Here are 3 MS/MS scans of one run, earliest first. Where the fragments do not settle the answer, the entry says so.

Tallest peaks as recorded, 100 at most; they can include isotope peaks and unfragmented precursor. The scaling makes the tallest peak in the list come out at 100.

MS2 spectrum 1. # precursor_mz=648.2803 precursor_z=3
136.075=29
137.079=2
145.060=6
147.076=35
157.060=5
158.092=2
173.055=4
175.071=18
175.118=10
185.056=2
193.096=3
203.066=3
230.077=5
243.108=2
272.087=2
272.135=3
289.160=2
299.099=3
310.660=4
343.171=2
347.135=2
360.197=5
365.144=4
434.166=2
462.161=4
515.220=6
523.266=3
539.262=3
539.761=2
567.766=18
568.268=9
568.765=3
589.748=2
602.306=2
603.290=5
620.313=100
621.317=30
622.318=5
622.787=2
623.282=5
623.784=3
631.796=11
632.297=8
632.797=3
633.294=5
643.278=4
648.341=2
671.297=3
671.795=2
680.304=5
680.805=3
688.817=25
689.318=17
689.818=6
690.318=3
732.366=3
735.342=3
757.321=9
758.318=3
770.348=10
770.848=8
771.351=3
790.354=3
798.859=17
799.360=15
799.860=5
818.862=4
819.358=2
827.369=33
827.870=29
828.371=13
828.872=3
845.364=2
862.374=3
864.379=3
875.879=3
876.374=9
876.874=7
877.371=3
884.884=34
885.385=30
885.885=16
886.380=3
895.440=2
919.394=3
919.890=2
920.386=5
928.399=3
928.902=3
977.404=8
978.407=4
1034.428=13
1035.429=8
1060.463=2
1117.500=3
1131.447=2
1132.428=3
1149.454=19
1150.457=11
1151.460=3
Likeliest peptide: SSN[Deamidated]GGYNQGGREDPYANR
Confidence: 0.90
Fragment assignments:
- imm Y, 136.075
- imm Y M+1, 137.079
- internal N[Deamidated]G-CO, 145.060
- a2, 147.076
- b2-H2O, 157.060
- y1-NH3, 158.092
- internal N[Deamidated]G, 173.055
- b2, 175.071
- y1, 175.118
- internal SN[Deamidated]-H2O, 185.056
- internal SN[Deamidated], 203.066
- internal N[Deamidated]GG, 230.077
- internal NQ, 243.108
- b3-H2O, 272.087
- y2-NH3, 272.135
- y2, 289.160
- y5++, 310.660
- y3-NH3, 343.171
- y3, 360.197
- y4, 523.266
- y10++, 567.766
- y10++ M+1, 568.268
- y10++ M+2, 568.765
- y5-NH3, 603.290
- y5, 620.313
- y5 M+1, 621.317
- y5 M+2, 622.318
- y11-H2O++, 622.787
- y11-NH3++, 623.282
- y11-NH3++ M+1, 623.784
- y11++, 631.796
- y11++ M+1, 632.297
- y11++ M+2, 632.797
- y12-NH3++, 680.304
- y12-NH3++ M+1, 680.805
- y12++, 688.817
- y12++ M+1, 689.318
- y12++ M+2, 689.818
- y12++ M+3, 690.318
- y6, 735.342
- y13++, 770.348
- y13++ M+1, 770.848
- y13++ M+2, 771.351
- y14++, 798.859
- y14++ M+1, 799.360
- y14++ M+2, 799.860
- y15-NH3++, 818.862
- y15-NH3++ M+1, 819.358
- y15++, 827.369
- y15++ M+1, 827.870
- y15++ M+2, 828.371
- y15++ M+3, 828.872
- y7, 864.379
- y16-H2O++, 875.879
- y16-NH3++, 876.374
- y16-NH3++ M+1, 876.874
- y16-NH3++ M+2, 877.371
- y16++, 884.884
- y16++ M+1, 885.385
- y16++ M+2, 885.885
- y16++ M+3, 886.380
- y17-H2O++, 919.394
- y17-H2O++ M+1, 919.890
- y17++, 928.399
- y17++ M+1, 928.902
- y10-NH3, 1117.500

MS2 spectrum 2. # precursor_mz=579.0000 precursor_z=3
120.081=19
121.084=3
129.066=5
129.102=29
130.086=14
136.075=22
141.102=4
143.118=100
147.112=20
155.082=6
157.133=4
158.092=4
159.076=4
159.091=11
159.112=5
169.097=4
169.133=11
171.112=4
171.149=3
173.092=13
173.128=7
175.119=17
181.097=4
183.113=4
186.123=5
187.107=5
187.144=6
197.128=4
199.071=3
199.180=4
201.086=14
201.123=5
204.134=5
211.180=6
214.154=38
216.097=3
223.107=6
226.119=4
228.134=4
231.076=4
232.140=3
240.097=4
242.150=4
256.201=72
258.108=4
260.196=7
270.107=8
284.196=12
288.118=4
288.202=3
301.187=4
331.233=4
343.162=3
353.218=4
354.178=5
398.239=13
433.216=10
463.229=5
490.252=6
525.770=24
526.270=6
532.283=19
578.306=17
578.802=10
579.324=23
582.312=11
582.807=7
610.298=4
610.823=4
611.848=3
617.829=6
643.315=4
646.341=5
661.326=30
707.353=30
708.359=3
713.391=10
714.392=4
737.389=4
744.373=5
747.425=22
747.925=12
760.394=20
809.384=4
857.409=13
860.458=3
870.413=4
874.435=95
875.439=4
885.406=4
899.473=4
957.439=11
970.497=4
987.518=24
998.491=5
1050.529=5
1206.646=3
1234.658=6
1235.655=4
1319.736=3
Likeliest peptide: [Carbamidomethyl]-AIGTIHREDVAALAIK
Confidence: 0.70
Fragment assignments:
- b1, 129.066
- y1-H2O, 129.102
- y1-NH3, 130.086
- y1, 147.112
- a2, 214.154
- b2, 242.150
- y2, 260.196
- y3, 331.233
- b9++, 525.770
- b9++ M+1, 526.270
- b11++, 610.823
- y11++, 611.848
- b12++, 646.341
- y14++, 747.425
- y14++ M+1, 747.925
- b9, 1050.529

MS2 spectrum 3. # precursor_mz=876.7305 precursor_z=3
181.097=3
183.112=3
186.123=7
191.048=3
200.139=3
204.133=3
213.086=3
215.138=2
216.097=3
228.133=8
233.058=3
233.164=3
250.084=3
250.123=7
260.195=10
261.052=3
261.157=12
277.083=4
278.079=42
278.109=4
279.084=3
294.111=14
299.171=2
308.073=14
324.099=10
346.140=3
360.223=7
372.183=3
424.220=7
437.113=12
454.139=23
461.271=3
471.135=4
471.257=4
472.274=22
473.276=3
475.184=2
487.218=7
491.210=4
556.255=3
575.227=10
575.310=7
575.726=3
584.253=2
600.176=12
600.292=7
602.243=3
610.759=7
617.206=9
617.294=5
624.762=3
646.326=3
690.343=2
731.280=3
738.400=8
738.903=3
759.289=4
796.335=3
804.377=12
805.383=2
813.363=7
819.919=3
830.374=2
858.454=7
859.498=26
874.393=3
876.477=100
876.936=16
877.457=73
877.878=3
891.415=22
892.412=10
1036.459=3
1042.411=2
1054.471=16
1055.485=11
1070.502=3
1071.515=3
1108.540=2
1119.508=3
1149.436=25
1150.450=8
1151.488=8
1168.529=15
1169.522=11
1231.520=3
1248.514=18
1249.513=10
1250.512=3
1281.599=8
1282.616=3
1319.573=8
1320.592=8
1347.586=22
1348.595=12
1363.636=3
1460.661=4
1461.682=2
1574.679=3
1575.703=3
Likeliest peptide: M[Dioxidation]NLEENDRDVVINYSNDNTNVK
Confidence: 0.80
Fragment assignments:
- a2, 250.084
- b2-NH3, 261.052
- b2, 278.079
- b2 M+1, 279.084
- y3, 360.223
- y4, 461.271
- b9++, 575.227
- y5, 575.310
- b9++ M+1, 575.726
- b10++, 624.762
- y6, 690.343
- y7, 804.377
- y7 M+1, 805.383
- y8-NH3, 874.393
- y8, 891.415
- y8 M+1, 892.412
- y9-H2O, 1036.459
- y9, 1054.471
- y19++, 1119.508
- b9, 1149.436
- y10-NH3, 1151.488
- y10, 1168.529
- y10 M+1, 1169.522
- b10, 1248.514
- b10 M+1, 1249.513
- b10 M+2, 1250.512
- y11, 1281.599
- b11, 1347.586
- b11 M+1, 1348.595
- y12-NH3, 1363.636
- b12, 1460.661
- b13, 1574.679

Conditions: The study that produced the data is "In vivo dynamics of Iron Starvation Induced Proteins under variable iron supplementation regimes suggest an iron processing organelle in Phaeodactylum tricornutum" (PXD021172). Source organism: Phaeodactylum tricornutum. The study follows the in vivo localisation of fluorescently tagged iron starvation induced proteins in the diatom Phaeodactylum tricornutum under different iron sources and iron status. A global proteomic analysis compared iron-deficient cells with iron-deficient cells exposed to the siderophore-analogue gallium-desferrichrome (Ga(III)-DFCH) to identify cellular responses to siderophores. The sample: material: cells. The peptides come from proteins digested with trypsin. For these measurements the instrument was Q Exactive Plus.